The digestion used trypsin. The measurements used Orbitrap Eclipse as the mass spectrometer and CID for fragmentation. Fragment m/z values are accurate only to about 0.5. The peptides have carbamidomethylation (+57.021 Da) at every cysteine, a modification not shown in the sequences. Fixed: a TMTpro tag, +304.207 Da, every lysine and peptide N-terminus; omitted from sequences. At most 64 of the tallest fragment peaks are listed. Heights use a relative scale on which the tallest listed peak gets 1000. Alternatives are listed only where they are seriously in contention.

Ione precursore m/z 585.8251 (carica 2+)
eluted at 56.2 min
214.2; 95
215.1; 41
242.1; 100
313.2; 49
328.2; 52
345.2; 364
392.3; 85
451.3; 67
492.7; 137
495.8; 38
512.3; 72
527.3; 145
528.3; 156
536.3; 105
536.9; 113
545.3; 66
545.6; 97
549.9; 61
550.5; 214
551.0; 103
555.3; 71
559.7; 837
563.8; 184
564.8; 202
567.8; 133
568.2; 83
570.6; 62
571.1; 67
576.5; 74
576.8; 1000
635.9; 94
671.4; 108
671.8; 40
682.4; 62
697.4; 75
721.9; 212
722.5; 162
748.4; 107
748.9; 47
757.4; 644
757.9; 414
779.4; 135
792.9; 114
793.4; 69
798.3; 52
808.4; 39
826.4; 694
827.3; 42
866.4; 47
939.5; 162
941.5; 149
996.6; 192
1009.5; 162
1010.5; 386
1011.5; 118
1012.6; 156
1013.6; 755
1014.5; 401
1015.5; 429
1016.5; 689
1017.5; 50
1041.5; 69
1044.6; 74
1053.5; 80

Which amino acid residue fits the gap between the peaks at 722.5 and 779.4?
The distance between the peaks is 56.9, which fits the residue mass of glycine (G), 57.0.

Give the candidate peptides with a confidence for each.
SGFTEIGR
Est. probability: 95%
Alternative assignments: nothing close

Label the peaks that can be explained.
m/z 214.2: y2-H2O
m/z 328.2: y3-NH3
m/z 345.2: y3
m/z 392.3: b1
m/z 568.2: a3
m/z 576.8: prec-H2O 2+
m/z 697.4: b4
m/z 722.5: y6
m/z 779.4: y7
m/z 808.4: b5-H2O
m/z 826.4: b5
m/z 827.3: b5 M+1
m/z 939.5: b6
m/z 996.6: b7

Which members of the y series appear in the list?
y3, y6 and y7.

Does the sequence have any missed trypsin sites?
No site was missed.